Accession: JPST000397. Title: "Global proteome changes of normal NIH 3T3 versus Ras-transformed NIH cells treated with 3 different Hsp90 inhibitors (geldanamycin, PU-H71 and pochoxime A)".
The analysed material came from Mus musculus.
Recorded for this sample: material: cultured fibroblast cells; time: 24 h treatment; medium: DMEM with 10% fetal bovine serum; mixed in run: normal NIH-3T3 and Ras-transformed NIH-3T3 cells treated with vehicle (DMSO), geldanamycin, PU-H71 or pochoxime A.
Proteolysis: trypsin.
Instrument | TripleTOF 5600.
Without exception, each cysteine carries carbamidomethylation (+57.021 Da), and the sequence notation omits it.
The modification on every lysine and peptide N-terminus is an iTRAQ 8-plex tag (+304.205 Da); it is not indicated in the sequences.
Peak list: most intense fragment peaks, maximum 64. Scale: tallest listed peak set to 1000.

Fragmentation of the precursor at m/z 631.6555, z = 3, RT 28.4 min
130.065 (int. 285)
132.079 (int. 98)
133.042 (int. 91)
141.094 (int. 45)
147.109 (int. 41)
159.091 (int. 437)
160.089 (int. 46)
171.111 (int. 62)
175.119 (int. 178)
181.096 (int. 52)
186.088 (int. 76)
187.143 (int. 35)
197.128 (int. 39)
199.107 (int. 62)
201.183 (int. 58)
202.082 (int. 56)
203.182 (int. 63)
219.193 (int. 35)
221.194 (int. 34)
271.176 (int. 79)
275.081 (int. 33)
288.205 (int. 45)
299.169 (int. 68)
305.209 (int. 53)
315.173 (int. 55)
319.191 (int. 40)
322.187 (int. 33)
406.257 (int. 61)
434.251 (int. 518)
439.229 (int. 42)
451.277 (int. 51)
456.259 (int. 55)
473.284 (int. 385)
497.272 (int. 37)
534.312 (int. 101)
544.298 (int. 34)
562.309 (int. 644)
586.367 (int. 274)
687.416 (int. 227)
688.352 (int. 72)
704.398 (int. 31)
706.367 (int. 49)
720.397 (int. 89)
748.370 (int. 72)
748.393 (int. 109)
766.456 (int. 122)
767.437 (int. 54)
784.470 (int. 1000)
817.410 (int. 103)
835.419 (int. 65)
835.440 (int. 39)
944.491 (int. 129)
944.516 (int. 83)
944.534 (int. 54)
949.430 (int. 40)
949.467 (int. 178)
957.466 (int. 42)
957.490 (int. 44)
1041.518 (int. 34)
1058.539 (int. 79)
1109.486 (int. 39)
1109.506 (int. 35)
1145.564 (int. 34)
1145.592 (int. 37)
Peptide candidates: {"EQWSNCPTIGQIR": 0.99}
Chemical formula: C74[13C]7H129N24[15N]O25S; Explained intensity: 76%; Bonds covered: 11 of 12; Species: Mus musculus; Order not shown by the fragments: G10-Q11
Peak annotations: immonium C(cam) (133.04), immonium W (159.09), y1 (175.12), PT-H2O internal (181.10), GQ internal (186.09), PT internal (199.11), SN internal (202.08), y2-NH3 (271.18), NC internal (275.08), y2 (288.21), IGQ internal (299.17), a1 (406.26), b1 (434.25), y4-NH3 (456.26), y4 (473.28), PTIGQ internal (497.27), a2 (534.31), b2-H2O (544.30), b2 (562.31), y5 (586.37), y6 (687.42), a3 (720.40), b3 (748.39), y7-H2O (766.46), y7-NH3 (767.44), y7 (784.47), b4-H2O (817.41), b4 (835.42), y8 (944.49), b5 (949.47), y9-NH3 (1041.52), y9 (1058.54), b6 (1109.51), y10 (1145.56)